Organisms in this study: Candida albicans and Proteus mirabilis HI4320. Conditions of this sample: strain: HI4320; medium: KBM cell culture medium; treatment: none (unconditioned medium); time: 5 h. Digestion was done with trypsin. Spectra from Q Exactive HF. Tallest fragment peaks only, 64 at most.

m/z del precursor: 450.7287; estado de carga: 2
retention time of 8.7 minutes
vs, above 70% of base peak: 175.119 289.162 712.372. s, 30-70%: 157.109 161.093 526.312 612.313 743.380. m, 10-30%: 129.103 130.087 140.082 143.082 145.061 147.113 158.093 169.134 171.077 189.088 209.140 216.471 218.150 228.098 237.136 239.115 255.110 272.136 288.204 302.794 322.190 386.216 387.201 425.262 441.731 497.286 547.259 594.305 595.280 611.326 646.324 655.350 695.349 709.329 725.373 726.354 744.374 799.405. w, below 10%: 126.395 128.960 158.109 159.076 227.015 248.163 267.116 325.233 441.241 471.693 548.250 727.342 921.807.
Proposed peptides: {"TSGETHLR": "99%"}
PTMs: none | Formula: C36H61N13O14 | Calculated monoisotopic mass: 899.4461 Da | Intensity explained: 45% | Cleavages seen: 7 of 7 | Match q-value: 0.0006 | From protein: Large ribosomal subunit protein bL32 (rpmF, B4ETC5) | Location: 32-39 | Species: Proteus mirabilis | Observed mass: 899.443 Da | Residues whose order the peaks leave open: none
Fragment assignments: 145.061 (int. SG), 157.109 (y1-H2O), 158.093 (y1-NH3), 161.093 (a2), 171.077 (b2-H2O), 175.119 (y1), 189.088 (b2), 228.098 (b3-H2O), 239.115 (int. TH), 288.204 (y2), 425.262 (y3), 441.731 (precursor-H2O 2+), 526.312 (y4), 655.350 (y5), 695.349 (y6-NH3), 712.372 (y6), 726.354 (b7), 799.405 (y7)
Probably co-isolated: RPVSGNNR/2 at m/z 450.24, with 289.162 (y2), 497.286 (b5), 547.259 (y5), 611.326 (b6), 646.324 (y6), 725.373 (b7), 743.380 (y7)